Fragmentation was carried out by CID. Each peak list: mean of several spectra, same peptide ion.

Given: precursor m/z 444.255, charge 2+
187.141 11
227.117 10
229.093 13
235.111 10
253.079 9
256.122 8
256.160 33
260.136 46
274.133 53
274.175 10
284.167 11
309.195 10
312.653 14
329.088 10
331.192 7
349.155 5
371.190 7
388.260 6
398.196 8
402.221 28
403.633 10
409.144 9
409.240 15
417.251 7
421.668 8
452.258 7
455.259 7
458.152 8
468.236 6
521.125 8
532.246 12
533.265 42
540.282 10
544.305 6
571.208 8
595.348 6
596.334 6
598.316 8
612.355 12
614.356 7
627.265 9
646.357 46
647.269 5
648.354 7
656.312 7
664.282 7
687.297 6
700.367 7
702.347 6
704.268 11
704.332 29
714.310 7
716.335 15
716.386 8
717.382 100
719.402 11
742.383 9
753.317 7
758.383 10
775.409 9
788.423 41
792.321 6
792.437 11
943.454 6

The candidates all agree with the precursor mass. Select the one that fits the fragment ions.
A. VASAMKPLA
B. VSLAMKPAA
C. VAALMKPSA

The peptide is VAALMKPSA (C). Matched b and y ions stand at 2 for A, 1 for B and 7 for C.

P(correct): 0.99
Assigned peaks: 274.133 [y3], 402.221 [y4], 533.265 [y5], 646.357 [y6], 717.382 [y7], 788.423 [y8], 614.356 [b6], 256.122 [y3-H2O], 700.367 [y7-NH3], 596.334 [b6-H2O], 256.160 [internal AAL]